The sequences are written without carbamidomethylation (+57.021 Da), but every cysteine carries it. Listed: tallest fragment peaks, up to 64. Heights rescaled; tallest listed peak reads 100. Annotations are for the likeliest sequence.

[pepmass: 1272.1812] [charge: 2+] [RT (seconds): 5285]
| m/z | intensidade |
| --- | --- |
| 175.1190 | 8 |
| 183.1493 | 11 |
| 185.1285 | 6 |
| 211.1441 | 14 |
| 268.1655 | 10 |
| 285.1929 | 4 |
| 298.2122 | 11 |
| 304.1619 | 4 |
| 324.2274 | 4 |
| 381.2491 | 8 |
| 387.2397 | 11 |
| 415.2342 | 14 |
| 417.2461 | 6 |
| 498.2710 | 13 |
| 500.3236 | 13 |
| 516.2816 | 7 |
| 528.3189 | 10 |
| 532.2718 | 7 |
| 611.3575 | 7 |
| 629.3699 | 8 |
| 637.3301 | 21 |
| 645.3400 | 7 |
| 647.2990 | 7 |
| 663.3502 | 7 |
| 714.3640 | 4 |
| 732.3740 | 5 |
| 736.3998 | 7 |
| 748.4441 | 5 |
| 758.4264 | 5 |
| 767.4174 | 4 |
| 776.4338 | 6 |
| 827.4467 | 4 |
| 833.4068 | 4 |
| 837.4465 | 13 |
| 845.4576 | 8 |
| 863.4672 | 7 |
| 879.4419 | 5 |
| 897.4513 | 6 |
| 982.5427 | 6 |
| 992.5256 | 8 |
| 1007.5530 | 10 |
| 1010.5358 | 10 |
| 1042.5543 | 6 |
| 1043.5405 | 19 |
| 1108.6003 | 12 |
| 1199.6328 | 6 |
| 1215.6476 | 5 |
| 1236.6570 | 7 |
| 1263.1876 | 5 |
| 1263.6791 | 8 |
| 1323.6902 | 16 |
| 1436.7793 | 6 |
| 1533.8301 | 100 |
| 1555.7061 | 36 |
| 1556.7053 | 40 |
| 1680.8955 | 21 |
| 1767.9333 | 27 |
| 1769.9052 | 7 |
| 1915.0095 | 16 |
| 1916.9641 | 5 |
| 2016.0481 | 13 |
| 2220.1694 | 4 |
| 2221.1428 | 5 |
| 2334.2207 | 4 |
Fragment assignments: y1 = 175.1190, y2 = 304.1619, y3 = 417.2461, y5 = 637.3301, y6 = 736.3998, y7 = 837.4465, y9 = 1007.5530, y10 = 1108.6003, y11 = 1236.6570, y12 = 1323.6902, y13 = 1436.7793, y14 = 1533.8301, y14^2 = 767.4174, y15 = 1680.8955, y16 = 1767.9333, y17 = 1915.0095, y18 = 2016.0481, y22^2 = 1215.6476, b2 = 211.1441, b3 = 324.2274, b4 = 381.2491, b5 = 528.3189, b6 = 629.3699, b7 = 776.4338, b8 = 863.4672, b9 = 1010.5358, b6-H2O = 611.3575, b7-H2O = 758.4264, b8-H2O = 845.4576, b9-H2O = 992.5256, a2 = 183.1493, a5 = 500.3236, a7 = 748.4441, a9 = 982.5427, precursor-H2O^2 = 1263.1876, precursor-NH3^2 = 1263.6791, int. PLG = 268.1655, int. PLGF = 415.2342, int. PLGFT = 516.2816, int. PLGFTF = 663.3502
Interpretation: LPLGFTFSFPLSQTGLTVGYLER
Estimated confidence: 99%
Mods: none | Elemental formula: C121H183N27O33 | Backbone bonds with an ion: 20 of 22 | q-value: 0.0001 | From protein: Phosphotransferase (PSYICH_LOCUS10601, A0A9P0GGU0) | Position in protein: 144-166 | Precursor neutral mass: 2542.348 Da | Residues whose order the peaks leave open: G15-L16, G19-Y20

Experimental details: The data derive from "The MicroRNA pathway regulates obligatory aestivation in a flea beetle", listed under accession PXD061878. The sample derives from Psylliodes chrysocephalus. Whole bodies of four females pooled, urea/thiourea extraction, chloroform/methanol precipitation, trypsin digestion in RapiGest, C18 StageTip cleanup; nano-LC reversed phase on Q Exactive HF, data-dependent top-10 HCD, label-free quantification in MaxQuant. Sample conditions: material: whole body, adult females (pool of 4). The protease here was trypsin. Ion dissociation was performed by HCD.